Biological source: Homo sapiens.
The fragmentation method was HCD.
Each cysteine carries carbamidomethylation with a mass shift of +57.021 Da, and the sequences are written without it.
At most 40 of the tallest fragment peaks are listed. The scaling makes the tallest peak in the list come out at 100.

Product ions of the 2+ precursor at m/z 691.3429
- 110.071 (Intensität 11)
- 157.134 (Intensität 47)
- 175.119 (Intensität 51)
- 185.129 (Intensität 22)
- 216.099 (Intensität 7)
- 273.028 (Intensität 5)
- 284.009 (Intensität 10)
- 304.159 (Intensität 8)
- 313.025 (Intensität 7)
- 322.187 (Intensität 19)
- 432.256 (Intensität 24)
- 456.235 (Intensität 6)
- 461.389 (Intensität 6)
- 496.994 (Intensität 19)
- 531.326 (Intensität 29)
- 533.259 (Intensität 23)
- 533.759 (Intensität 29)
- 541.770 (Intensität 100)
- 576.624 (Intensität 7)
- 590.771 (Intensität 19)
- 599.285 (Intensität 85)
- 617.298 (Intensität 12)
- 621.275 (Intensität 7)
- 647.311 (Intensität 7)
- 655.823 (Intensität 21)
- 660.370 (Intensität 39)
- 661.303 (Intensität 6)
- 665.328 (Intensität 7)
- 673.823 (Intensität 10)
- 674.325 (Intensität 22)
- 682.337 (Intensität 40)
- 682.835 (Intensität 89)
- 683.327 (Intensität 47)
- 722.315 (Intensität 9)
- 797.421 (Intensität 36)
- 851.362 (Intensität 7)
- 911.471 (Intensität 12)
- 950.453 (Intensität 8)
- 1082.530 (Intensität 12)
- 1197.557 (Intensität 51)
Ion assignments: 175.119 [y1 +R], 304.159 [y2 +E], 432.256 [y3 +K], 531.326 [y4 +V], 660.370 [y5 +E], 797.421 [y6 +H], 911.471 [y7 +N], 456.235 [y7^2], 1082.530 [y9 +GN], 541.770 [y9^2], 1197.557 [y10 +D], 599.285 [y10^2], 655.823 [y11^2 +I], 185.129 [b2 +AI], 722.315 [b7], 851.362 [b8 +E], 533.259 [y9-NH3^2], 590.771 [y10-NH3^2], 647.311 [y11-NH3^2], 157.134 [a2], 682.337 [precursor-H2O^2], 682.835 [precursor-NH3^2], 110.071 [H immonium], 533.759 [y9-NH3^2+i]
Top candidate: AIDGNNHEVKER, probability 0.99
Modifications: none | Chemical formula: C56H92N20O21 | Calculated monoisotopic mass: 1380.6746 Da | Error: -2.4 ppm | Protein match: Glutamine--fructose-6-phosphate aminotransferase [isomerizing] 2 (GFPT2, O94808) | Organism: Homo sapiens